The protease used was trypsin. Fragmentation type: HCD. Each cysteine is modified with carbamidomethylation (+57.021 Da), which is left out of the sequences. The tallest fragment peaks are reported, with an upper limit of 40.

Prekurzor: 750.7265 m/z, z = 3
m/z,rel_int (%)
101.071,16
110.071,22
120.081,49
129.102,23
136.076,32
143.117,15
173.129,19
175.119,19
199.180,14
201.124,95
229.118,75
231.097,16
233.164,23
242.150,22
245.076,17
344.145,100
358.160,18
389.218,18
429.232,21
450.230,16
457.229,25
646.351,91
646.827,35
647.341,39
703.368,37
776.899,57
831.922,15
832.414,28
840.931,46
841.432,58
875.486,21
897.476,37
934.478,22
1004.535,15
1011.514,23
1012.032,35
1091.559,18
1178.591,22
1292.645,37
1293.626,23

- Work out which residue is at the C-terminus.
  Arginine (R).

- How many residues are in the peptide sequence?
  The peptide has 20 residues.

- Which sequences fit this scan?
  VEDLLQFINSSETKPVSSTR
Match confidence: almost certain

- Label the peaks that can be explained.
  {"imm Q": 101.07, "imm F": 120.08, "y1": 175.12, "a2": 201.12, "b2": 229.12, "internal ET": 231.10, "internal LQ": 242.15, "internal ED": 245.08, "b3": 344.15, "internal EDL": 358.16, "internal LQF": 389.22, "a4": 429.23, "y4": 450.23, "b4": 457.23, "y6": 646.35, "y12^2": 646.83, "y13^2": 703.37, "y14^2": 776.90, "y15-H2O^2": 831.92, "y15-NH3^2": 832.41, "y15^2": 840.93, "y15^2 13C": 841.43, "y8": 875.49, "y16^2": 897.48, "y9": 1004.54, "y10": 1091.56, "y11": 1178.59, "y12": 1292.65}

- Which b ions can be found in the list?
  b2, b3 and b4.

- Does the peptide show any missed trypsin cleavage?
  No, none.